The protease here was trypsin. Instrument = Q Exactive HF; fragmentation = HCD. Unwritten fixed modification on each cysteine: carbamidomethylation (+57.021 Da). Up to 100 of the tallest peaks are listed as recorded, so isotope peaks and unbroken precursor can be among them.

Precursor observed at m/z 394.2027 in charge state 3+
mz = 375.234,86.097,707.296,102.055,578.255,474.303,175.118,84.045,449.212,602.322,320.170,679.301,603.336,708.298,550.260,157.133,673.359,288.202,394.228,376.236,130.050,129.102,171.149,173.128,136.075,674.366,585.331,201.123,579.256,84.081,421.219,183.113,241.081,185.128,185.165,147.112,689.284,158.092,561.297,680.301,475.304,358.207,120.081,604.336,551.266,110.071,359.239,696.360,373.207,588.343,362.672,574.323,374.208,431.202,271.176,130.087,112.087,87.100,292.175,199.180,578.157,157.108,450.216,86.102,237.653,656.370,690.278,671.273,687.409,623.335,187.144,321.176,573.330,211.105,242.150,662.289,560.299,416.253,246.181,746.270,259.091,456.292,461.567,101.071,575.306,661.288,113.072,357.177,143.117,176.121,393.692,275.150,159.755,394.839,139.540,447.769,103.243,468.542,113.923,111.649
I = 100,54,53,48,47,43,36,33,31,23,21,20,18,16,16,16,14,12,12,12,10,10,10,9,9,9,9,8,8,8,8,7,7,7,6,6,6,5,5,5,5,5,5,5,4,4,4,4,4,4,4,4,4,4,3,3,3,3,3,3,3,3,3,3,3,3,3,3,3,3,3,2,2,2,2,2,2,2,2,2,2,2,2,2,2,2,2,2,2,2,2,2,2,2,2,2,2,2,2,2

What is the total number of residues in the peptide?
9 residues in total.

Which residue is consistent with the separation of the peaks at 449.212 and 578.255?
Taking the difference yields 129.043, in agreement with glutamate (E), residue mass 129.043.

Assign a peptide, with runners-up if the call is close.
#1 RYEEEVSLR: secure

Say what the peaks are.
ion	m/z
imm. E-H2O	84.045
imm. L/I	86.097
imm. L/I isotope	87.100
imm. E	102.055
imm. R-NH3	112.087
imm. Y	136.075
y1-H2O	157.108
y1-NH3	158.092
SL-CO internal	173.128
y1	175.118
y1 isotope	176.121
SL-H2O internal	183.113
SL internal	201.123
y4 2+	237.653
EE-H2O internal	241.081
EE internal	259.091
y2-NH3	271.176
y2	288.202
a2	292.175
b2	320.170
b2 isotope	321.176
y3-NH3	358.207
y3	375.234
y3 isotope	376.236
a3	421.219
b3-H2O	431.202
b3	449.212
b3 isotope	450.216
y4-H2O	456.292
y4	474.303
y4 isotope	475.304
a4	550.260
a4 isotope	551.266
b4	578.255
b4 isotope	579.256
y5-H2O	585.331
a5	679.301
a5 isotope	680.301
b5-H2O	689.284
b5	707.296
b5 isotope	708.298

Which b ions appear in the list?
b2, b3, b4 and b5.

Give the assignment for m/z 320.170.
Peak m/z 320.170 -> b2: the first 2 residues (RY), charge 1+.

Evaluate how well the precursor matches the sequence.
The calculated m/z equals 394.2034; accordingly, the error equals -1.8 ppm.